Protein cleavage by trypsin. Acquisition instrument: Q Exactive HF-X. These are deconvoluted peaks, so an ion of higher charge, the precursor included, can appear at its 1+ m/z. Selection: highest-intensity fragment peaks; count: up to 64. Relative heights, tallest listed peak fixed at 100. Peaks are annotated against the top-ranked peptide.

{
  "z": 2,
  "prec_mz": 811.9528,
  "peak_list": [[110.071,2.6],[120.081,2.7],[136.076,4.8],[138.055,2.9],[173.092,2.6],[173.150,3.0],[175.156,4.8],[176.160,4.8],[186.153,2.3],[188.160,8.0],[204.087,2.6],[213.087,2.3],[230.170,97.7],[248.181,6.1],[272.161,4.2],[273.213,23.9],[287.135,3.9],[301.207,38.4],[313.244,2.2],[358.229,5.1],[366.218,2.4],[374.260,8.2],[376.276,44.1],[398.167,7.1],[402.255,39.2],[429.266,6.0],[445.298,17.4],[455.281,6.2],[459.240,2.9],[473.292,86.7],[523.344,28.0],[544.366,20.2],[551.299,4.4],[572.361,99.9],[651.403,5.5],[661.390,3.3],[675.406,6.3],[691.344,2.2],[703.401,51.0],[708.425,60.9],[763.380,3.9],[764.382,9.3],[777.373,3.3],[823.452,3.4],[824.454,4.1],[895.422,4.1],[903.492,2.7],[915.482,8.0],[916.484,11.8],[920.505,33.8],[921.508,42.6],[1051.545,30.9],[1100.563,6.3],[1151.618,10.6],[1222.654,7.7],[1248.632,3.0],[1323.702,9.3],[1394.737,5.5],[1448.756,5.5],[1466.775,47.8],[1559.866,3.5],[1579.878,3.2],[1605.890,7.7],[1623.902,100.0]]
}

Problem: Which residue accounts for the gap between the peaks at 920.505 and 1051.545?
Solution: The difference is 131.040, which corresponds to methionine (M), residue mass 131.040.

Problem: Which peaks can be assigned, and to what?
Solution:
376.276	y1+ +K[TMT6plex]
523.344	y2+ +F
651.403	y3+ +Q
708.425	y4+ +G
823.452	y5+ +D
920.505	y6+ +P
1051.545	y7+ +M
301.207	b1+ +[TMT6plex]-A
402.255	b2+ +T
473.292	b3+ +A
572.361	b4+ +V
703.401	b5+ +M
915.482	b7+ +PD
1100.563	b9+ +GQ
455.281	b3-H2O+
273.213	a1+
374.260	a2+
445.298	a3+
544.366	a4+
675.406	a5+
173.092	int. TA
213.087	int. PD
272.161	int. TAV
398.167	int. PDGQ
120.081	immonium F
230.170	tag ion

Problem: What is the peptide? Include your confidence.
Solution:
1) [TMT6plex]-ATAVMPDGQFK[TMT6plex] [99%]

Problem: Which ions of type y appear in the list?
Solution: y1, y2, y3, y4, y5, y6 and y7.

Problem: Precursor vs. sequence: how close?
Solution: Calculated m/z 811.9525 implies an error of +0.4 ppm.

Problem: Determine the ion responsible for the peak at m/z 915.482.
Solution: The peak at m/z 915.482 is b7+: the first 7 residues (ATAVMPD), charge 1+.